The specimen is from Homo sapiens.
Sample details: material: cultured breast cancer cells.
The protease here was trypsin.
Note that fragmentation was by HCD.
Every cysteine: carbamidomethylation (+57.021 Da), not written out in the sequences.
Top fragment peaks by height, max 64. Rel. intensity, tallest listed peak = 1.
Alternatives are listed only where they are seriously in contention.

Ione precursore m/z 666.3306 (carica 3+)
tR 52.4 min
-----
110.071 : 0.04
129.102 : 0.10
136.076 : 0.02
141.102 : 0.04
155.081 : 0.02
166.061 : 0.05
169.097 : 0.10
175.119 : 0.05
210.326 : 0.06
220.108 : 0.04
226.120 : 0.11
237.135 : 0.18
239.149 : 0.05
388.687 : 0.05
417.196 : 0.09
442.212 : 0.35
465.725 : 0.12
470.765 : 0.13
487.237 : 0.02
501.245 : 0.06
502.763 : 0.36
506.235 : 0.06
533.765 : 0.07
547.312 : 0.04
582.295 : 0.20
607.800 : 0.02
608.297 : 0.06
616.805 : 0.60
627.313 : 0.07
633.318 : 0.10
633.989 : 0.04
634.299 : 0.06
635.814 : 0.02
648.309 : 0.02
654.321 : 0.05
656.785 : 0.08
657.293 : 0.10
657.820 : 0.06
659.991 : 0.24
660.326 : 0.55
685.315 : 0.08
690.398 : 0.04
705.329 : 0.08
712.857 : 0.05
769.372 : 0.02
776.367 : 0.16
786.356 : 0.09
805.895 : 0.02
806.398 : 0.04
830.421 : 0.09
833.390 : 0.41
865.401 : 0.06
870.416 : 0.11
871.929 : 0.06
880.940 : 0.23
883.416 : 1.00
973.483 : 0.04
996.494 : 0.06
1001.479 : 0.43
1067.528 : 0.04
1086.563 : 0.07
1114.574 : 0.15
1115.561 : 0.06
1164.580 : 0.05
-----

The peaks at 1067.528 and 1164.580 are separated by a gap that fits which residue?
The residue mass of proline (P) is 97.053, which matches the gap of 97.052.

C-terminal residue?
Residue: lysine (K).

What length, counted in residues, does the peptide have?
The peptide has 19 residues.

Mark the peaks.
| m/z | ion |
|---|---|
| 685.32 | y6 |
| 786.36 | y7 +T |
| 883.42 | y8 +P |
| 442.21 | y8^2+ |
| 996.49 | y9 +I |
| 1067.53 | y10 +A |
| 1164.58 | y11 +P |
| 506.24 | b4 |
| 634.30 | b5 +Q |
| 705.33 | b6 +A |
| 776.37 | b7 +A |
| 388.69 | b7^2+ |
| 833.39 | b8 +G |
| 417.20 | b8^2+ |
| 465.73 | b9^2+ +P |
| 1001.48 | b10 +A |
| 501.25 | b10^2+ |
| 1114.57 | b11 +I |
| 129.10 | y1-H2O |
| 865.40 | y8-H2O |
| 973.48 | a10 |
| 1086.56 | a11 |
| 660.33 | precursor-H2O^3+ |
| 141.10 | int PA-CO |
| 155.08 | int GP |
| 169.10 | int PA |
| 226.12 | int AGP |
| 136.08 | immonium Y |

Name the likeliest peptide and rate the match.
{"RFSDQAAGPAIPTSNSYSK": "confident"}

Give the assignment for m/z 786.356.
m/z 786.356 is labelled y7, which refers to the last 7 residues (TSNSYSK), charge 1+.

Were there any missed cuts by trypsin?
1 skipped, after R1.